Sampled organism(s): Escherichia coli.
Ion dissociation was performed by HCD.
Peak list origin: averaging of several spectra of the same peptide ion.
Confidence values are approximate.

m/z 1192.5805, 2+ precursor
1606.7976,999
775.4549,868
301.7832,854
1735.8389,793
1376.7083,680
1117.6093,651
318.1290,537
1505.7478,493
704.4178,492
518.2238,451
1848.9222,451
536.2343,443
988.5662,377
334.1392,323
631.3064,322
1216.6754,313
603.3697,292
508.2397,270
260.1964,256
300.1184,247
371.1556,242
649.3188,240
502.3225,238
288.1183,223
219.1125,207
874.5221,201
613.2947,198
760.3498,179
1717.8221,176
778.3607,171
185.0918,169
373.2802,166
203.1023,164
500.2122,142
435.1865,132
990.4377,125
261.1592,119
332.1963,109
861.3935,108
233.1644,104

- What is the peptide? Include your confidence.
  TTDAFLETEC(cam)VENVATTEIIK
Certainty: near certain

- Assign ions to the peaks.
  [(260.1964, "y2 +IK"), (373.2802, "y3 +I"), (502.3225, "y4 +E"), (603.3697, "y5 +T"), (704.4178, "y6 +T"), (775.4549, "y7 +A"), (874.5221, "y8 +V"), (988.5662, "y9 +N"), (1117.6093, "y10 +E"), (1216.6754, "y11 +V"), (1376.7083, "y12 +C(cam)"), (1505.7478, "y13 +E"), (1606.7976, "y14 +T"), (1735.8389, "y15 +E"), (1848.9222, "y16 +L"), (203.1023, "b2 +TT"), (318.1290, "b3 +D"), (536.2343, "b5 +AF"), (649.3188, "b6 +L"), (778.3607, "b7 +E"), (1717.8221, "y15-H2O"), (185.0918, "b2-H2O"), (300.1184, "b3-H2O"), (371.1556, "b4-H2O"), (518.2238, "b5-H2O"), (631.3064, "b6-H2O"), (760.3498, "b7-H2O"), (861.3935, "b8-H2O"), (990.4377, "b9-H2O"), (508.2397, "a5"), (219.1125, "int(AF)"), (233.1644, "int(FL-CO)"), (261.1592, "int(FL)"), (288.1183, "int(TDA)"), (332.1963, "int(AFL)"), (334.1392, "int(DAF)"), (435.1865, "int(TDAF)")]

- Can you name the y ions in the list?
  y2, y3, y4, y5, y6, y7, y8, y9, y10, y11, y12, y13, y14, y15 and y16.

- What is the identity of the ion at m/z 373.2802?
  The signal at m/z 373.2802 is annotated y3: the last 3 residues (IIK), charge 1+.